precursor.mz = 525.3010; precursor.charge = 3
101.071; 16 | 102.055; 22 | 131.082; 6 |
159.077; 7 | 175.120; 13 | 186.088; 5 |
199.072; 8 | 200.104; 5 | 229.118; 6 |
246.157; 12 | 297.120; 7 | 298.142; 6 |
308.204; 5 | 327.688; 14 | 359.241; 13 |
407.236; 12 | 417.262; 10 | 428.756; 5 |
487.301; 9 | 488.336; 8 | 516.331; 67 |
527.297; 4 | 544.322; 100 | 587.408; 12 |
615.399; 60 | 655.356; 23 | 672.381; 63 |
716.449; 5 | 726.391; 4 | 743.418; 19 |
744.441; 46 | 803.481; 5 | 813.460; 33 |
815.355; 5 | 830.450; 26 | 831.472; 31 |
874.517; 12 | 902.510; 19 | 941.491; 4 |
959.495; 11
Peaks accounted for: y1 +R 175.120; y5 544.322; y7 +IS 744.441; y8 +S 831.472; b6 743.418; b7 +S 830.450; y5-NH3 527.297; y8-H2O 813.460; y8-H2O²⁺ 407.236; Q immonium 101.071; E immonium 102.055
Candidate: IEHILHSISAQAVR - probable
Calculated mass: 1572.8736 Da; Share of listed intensity explained: 43%; From protein: Putative transposase (SAMN02745219_01780, A0A1M6GPV1); Protein positions: 195-208; Precursor neutral mass: 1572.881 Da

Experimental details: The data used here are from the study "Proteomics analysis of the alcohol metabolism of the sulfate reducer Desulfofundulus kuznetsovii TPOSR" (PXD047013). Organism(s): Desulfofundulus sp. TPOSR. Sample conditions: strain: TPOSR (DSM 110707); genome: GCF_011393055.1; material: cells; treatment: lactate (20 mM) as electron donor; time: mid-exponential phase. Digestion of the proteins employed trypsin. MS/MS on Orbitrap Exploris 480, fragmentation by HCD.